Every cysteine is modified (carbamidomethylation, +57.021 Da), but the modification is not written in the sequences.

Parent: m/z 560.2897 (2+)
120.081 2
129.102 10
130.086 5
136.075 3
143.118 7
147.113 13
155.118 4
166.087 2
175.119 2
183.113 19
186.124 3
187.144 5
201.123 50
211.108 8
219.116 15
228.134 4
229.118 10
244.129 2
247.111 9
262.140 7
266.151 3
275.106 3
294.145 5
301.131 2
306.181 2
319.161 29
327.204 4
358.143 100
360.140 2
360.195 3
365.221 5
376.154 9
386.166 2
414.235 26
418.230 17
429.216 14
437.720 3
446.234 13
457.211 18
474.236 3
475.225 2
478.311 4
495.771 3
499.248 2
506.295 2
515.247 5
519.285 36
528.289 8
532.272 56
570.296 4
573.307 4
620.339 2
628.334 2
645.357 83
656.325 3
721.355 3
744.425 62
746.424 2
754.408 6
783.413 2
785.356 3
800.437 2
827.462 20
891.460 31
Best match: EVM(+15.99)VINVGDK
How sure: confident, 99%
Not ruled out: none close
Chemical formula: C47H82N12O17S; Theoretical neutral mass: 1118.5642 Da; Backbone bonds with an ion: 9 of 9; Neutral mass: 1118.565 Da
Ions assigned: 129.102 is y1-H2O+, 130.086 is y1-NH3+, 147.113 is y1+, 201.123 is a2+, 211.108 is b2-H2O+, 219.116 is int VM(+15.99)-CO, 228.134 is int IN, 229.118 is b2+, 244.129 is y2-H2O+, 247.111 is int VM(+15.99), 262.140 is y2+, 319.161 is y3+, 327.204 is int VIN, 358.143 is b3-H2O+, 360.195 is int M(+15.99)VI, 376.154 is b3+, 386.166 is int NVGD, 414.235 is y8-CH4SO++, 418.230 is y4+, 437.720 is y8-NH3++, 446.234 is y8++, 457.211 is b4-H2O+, 474.236 is int M(+15.99)VIN, 475.225 is b4+, 495.771 is y9++, 515.247 is y5-NH3+, 528.289 is prec-CH4SO++, 532.272 is y5+, 570.296 is b5-H2O+, 628.334 is y6-NH3+, 645.357 is y6+, 744.425 is y7+, 783.413 is b7-H2O+, 827.462 is y8-CH4SO+, 891.460 is y8+

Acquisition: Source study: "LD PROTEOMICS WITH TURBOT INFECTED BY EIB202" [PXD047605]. The analysed material came from Scophthalmus maximus. The sample: material: liver lipid droplets; time: 48 hours post-injection; treatment: PBS injection (control). The sample was digested using trypsin. Acquisition details: instrument Q Exactive HF, fragmentation HCD.